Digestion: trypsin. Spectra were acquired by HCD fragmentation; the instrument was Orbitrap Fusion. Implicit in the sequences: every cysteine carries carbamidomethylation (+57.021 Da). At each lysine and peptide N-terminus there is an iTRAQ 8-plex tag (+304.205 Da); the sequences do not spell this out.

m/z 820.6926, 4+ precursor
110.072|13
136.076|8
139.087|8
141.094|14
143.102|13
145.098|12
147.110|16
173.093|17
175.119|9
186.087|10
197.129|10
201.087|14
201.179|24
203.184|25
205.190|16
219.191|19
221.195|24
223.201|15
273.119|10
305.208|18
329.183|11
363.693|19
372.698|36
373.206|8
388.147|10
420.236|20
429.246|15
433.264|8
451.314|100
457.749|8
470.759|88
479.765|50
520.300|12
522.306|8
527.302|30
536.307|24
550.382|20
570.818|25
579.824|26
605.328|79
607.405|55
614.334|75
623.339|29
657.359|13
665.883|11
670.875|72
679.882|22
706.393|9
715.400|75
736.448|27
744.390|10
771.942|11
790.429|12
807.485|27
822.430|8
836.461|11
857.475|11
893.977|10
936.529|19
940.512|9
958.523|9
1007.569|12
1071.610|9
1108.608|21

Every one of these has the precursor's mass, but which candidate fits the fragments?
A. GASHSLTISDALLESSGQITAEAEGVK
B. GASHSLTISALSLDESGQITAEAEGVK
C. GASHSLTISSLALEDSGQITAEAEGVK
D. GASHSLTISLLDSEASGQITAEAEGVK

Candidate C.

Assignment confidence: 99%
Marked peaks:
y1	451.314
y2	550.382
y3	607.405
y4	736.448
y5	807.485
y6	936.529
y7	1007.569
y8	1108.608
b2	433.264
b3	520.300
b4	657.359
b4(2+)	329.183
b5	744.390
b5(2+)	372.698
b6	857.475
b6(2+)	429.246
b7	958.523
b7(2+)	479.765
b8	1071.610
b8(2+)	536.307
b9(2+)	579.824
b10(2+)	623.339
b11(2+)	679.882
b12(2+)	715.400
b13(2+)	771.942
b14(2+)	836.461
b15(2+)	893.977
b5-H2O(2+)	363.693
b6-H2O(2+)	420.236
b7-H2O	940.512
b7-H2O(2+)	470.759
b8-H2O(2+)	527.302
b9-H2O(2+)	570.818
b10-H2O(2+)	614.334
b11-H2O(2+)	670.875
b12-H2O(2+)	706.393
int. TA-CO	145.098
int. TA	173.093
int. GQ	186.087
int. AE	201.087
int. SGQ	273.119
int. DSGQ	388.147
imm H	110.072